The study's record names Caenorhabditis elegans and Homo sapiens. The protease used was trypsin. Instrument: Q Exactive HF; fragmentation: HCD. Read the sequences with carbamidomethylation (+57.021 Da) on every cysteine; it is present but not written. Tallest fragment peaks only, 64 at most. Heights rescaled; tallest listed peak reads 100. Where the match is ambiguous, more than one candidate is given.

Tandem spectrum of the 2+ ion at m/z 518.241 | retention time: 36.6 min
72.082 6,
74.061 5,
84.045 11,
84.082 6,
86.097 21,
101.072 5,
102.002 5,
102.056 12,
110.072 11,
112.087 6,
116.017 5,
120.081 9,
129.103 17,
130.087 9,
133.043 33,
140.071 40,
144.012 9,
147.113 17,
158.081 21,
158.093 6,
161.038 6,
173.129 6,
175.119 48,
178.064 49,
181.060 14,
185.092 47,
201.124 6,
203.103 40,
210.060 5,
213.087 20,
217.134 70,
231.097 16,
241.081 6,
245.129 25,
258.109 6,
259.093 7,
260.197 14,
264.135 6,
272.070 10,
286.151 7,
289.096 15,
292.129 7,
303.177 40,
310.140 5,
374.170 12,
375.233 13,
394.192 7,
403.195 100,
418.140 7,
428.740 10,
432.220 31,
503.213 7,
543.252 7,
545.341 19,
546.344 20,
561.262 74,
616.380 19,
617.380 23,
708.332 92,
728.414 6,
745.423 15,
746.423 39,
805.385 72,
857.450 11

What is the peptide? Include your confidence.
ETPFEEQR
How sure: 99%
Alternatives: -

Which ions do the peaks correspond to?
y1 at 175.119, y2 at 303.177, y3 at 432.220, y4 at 561.262, y5 at 708.332, y6 at 805.385, y6^2+ at 403.195, b2 at 231.097, y1-NH3 at 158.093, y2-NH3 at 286.151, y4-H2O at 543.252, y6-H2O^2+ at 394.192, b2-H2O at 213.087, b3-H2O at 310.140, a1 at 102.056, a2 at 203.103, int. PF-CO at 217.134, int. EE-H2O at 241.081, int. PF at 245.129, int. EQ at 258.109, int. EE at 259.093, int. PFE at 374.170, int. PFEE at 503.213, immonium T at 74.061, immonium E-H2O at 84.045, immonium Q at 101.072, immonium R-NH3 at 112.087, immonium F at 120.081

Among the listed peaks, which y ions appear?
y1, y2, y3, y4, y5 and y6.

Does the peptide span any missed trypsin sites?
None present.

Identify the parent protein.
Peroxisomal membrane protein PEX14 (prx-14, Q93930, Caenorhabditis elegans), residues 28 to 35.